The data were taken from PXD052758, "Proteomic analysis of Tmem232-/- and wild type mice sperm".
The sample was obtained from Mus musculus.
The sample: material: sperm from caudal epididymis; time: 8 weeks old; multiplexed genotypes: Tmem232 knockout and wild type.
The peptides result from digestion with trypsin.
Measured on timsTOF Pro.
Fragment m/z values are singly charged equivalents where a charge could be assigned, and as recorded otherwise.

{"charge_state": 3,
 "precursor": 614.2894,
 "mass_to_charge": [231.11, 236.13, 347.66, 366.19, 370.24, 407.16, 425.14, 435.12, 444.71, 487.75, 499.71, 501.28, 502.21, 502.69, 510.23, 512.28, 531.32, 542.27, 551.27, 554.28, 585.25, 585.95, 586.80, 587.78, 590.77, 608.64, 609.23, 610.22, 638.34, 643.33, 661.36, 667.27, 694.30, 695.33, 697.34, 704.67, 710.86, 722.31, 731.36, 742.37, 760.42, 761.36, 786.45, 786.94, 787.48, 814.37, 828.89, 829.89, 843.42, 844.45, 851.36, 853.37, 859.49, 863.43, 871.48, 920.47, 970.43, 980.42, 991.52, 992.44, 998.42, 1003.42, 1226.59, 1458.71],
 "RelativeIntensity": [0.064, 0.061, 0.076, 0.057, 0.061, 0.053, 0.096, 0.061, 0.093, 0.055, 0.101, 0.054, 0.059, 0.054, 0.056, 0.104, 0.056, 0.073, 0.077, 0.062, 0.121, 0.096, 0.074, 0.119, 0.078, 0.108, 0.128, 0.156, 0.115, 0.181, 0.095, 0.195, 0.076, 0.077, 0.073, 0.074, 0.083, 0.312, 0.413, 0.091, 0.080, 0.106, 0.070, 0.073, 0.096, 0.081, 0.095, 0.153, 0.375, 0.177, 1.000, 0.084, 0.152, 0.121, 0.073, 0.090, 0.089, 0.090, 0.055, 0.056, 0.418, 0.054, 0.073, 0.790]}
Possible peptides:
  SPHDGDLEFISMDLHK, fairly high, 90%
Formula: C80H121N21O27S
Calculated monoisotopic mass: 1839.8461 Da
Error: +0.1 ppm
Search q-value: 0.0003
From protein: Serine/threonine-protein kinase VRK3 (Vrk3, Q8K3G5)
Species: Mus musculus
Matched peaks:
y4: 512.28
y5: 643.33
y7: 843.42
y14++: 828.89
b6: 609.23
b7: 722.31
b8: 851.36
b9: 998.42
b9++: 499.71
y9-H2O++: 551.27
b9-H2O: 980.42
b11-H2O++: 590.77
a9: 970.43
PHDG internal: 407.16
HDGD internal: 425.14